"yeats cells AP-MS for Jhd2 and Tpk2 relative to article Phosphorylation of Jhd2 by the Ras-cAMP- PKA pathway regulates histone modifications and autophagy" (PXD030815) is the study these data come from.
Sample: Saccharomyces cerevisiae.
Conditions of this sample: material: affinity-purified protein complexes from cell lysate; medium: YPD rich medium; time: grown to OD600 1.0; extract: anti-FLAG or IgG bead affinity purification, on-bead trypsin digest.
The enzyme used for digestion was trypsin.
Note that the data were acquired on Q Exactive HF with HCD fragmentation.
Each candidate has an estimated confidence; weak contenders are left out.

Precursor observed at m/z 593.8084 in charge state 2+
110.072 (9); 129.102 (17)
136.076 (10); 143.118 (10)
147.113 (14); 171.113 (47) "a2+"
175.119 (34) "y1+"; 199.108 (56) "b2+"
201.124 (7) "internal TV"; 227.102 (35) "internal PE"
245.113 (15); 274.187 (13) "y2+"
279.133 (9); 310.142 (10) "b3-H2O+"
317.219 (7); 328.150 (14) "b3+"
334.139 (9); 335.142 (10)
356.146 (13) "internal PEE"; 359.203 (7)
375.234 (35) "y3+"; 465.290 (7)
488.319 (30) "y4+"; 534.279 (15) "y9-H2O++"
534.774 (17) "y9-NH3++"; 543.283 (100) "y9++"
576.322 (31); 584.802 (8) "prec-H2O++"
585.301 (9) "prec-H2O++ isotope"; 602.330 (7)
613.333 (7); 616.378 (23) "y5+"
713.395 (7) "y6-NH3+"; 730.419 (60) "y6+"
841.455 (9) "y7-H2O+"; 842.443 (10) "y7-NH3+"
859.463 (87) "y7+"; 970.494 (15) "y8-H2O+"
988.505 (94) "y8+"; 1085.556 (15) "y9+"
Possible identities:
* TPEENQLTVR	0.99
Formula: C49H83N15O19 | Monoisotopic mass: 1185.5990 Da | Mass error: +2.8 ppm | Intensity explained: 82% | Backbone bonds with an ion: 9 of 9 | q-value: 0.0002 | Neutral mass: 1185.602 Da | Specificity: one end was not made by the enzyme